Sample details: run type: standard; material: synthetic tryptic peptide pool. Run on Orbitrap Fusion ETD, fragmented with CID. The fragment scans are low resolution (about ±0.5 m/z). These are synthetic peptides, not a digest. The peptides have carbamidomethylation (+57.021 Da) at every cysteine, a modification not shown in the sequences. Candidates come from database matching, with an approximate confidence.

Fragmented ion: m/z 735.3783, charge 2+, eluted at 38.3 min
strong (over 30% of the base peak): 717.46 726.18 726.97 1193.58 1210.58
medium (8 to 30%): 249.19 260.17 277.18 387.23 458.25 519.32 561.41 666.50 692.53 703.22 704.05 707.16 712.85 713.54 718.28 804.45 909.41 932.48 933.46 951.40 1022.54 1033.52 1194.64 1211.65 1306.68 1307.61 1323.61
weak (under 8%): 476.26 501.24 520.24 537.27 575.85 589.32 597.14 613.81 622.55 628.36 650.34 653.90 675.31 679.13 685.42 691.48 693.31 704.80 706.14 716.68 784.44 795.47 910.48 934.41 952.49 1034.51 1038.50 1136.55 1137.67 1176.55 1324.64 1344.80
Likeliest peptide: [Delta:H(2)C(2)]-HIGNLNEFSGDLK (prob. 85%)
Mods: an acetaldehyde adduct on the N-terminus | Calculated mass: 1468.7310 Da | Precursor error: +7.5 ppm | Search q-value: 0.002 | Precursor neutral mass: 1468.742 Da
Fragment assignments: y2 260.17; y5 519.32; y6 666.50; y7 795.47; y8 909.41; y9 1022.54; y10 1136.55; y11 1193.58; y12 1306.68; b2 277.18; b5 561.41; b6 675.31; b7 804.45; b8 951.40; b8 2+ 476.26; b9 1038.50; b11 1210.58; b12 1323.61; y5-H2O 501.24; y11-NH3 1176.55; a2 249.19; precursor-H2O 2+ 726.18; y5 isotope 520.24; y8 isotope 910.48; b8 isotope 952.49; y10 isotope 1137.67; y11 isotope 1194.64; b11 isotope 1211.65; y12 isotope 1307.61; b12 isotope 1324.64